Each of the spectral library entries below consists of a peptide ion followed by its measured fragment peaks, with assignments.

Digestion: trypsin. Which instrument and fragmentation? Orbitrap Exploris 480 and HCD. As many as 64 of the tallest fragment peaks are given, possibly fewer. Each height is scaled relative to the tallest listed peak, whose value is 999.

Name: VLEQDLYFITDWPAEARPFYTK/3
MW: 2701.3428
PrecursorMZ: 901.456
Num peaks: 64
120.081 243 imm. F
136.076 328 imm. Y
147.113 131 y1
159.092 308 imm. W
185.165 693 a2
201.124 97
204.133 115
213.160 516 b2
215.140 137 internal IT
219.149 183
228.979 253
233.165 136 internal FI-CO
235.120 112
240.098 144
243.135 95 internal LE
247.144 310
261.161 119 internal FI
277.156 89 internal LY
283.145 91 internal YF-CO
298.177 86
311.140 108 internal YF
317.220 90
344.197 84 internal FIT-H2O
355.125 205 internal EQD-H2O
357.177 119 internal QDL
360.230 101
362.208 86 internal FIT
373.134 133 internal EQD
392.183 137 internal DLY
415.257 90
430.302 106
468.208 100
544.315 105
590.312 236 y10++
599.263 153
616.367 105
625.324 79
657.403 117
675.423 120
683.350 160 y11++
712.354 102
779.367 82
791.388 124 y13++
811.430 110
828.447 340
848.432 106
878.430 111
882.480 173 y7
915.479 473
921.471 107 y15++
985.512 141
985.862 92
1003.007 97 y16++
1028.561 441
1082.558 120 y9
1127.630 342
1179.616 999 y10
1240.711 152
1341.767 128
1365.692 341 y11
1480.727 163 y12
1581.771 310 y13
1694.883 126
1695.859 85
Estimated confidence: near certain, 99%

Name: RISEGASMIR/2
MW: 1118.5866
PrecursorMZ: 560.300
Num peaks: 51
140.082 42
157.108 85 y1-H2O
158.092 82 y1-NH3
175.119 439 y1
183.149 59
186.089 22
187.092 26
215.138 57
217.137 25
218.149 23
225.172 112
228.979 129
242.197 24 a2
244.129 37
253.165 40 b2-NH3
261.200 22
271.176 111 y2-NH3
288.203 32 y2
301.134 23
342.177 24 b7-H2O++
358.350 25
414.219 25
438.739 25
486.267 81 b4
527.822 75
530.782 43
539.287 33
542.779 38
543.289 69 b5
545.290 44
550.792 36
551.297 150 p-H2O++
551.788 999 p-NH3++
614.326 42 b6
634.335 138 y6
683.346 57 b7-H2O
684.329 33 b7-NH3
701.360 171 b7
763.379 26 y7
787.378 28
804.402 84 a8
815.368 46 b8-NH3
832.398 324 b8
850.406 191 y8
876.459 78
900.457 49
917.483 216 a9
945.483 121 b9
963.491 195 y9
1060.547 117
1061.536 31
Estimated confidence: near certain, 99%

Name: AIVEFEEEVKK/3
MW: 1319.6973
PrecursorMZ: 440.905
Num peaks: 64
120.081 210 imm. F
120.091 14
129.102 239 y1-H2O
129.114 17
130.086 63 y1-NH3
147.113 110 y1
157.120 15
157.134 999 a2
158.100 22
183.114 27
185.129 252 b2
185.163 70 internal IV-CO
201.123 420 internal VE-CO
201.148 14
203.121 72
213.160 24 internal IV
228.171 49 internal VK
228.984 36
229.118 273 internal VE
229.145 17
231.114 119
241.082 30
249.123 126 internal EF-CO
257.198 33 y2-H2O
259.096 53
275.172 21
275.207 174 y2
277.118 82 internal EF
284.197 16 b3
307.682 14 y5-H2O++
358.164 29 internal EEV
370.126 30
372.202 20 y6-H2O++
374.276 70 y3
376.189 30 internal VEF
388.141 50
406.162 38 internal EFE
454.740 93 y7++
469.194 15
485.310 18 y4-H2O
487.205 24 internal EEEV
501.251 20
503.320 61 y4
510.256 166 y8-H2O++
517.194 30
519.263 20 y8++
524.286 14
535.205 75 internal EFEE
568.795 34 y9++
606.273 17
614.354 26 y5-H2O
632.360 156 y5
634.272 36
650.349 57
664.247 16
689.364 33
743.397 34 y6-H2O
749.431 14
761.402 169 y6
763.321 14
891.417 14
908.472 377 y7
1019.499 57 y8-H2O
1037.514 169 y8
Estimated confidence: near certain, 99%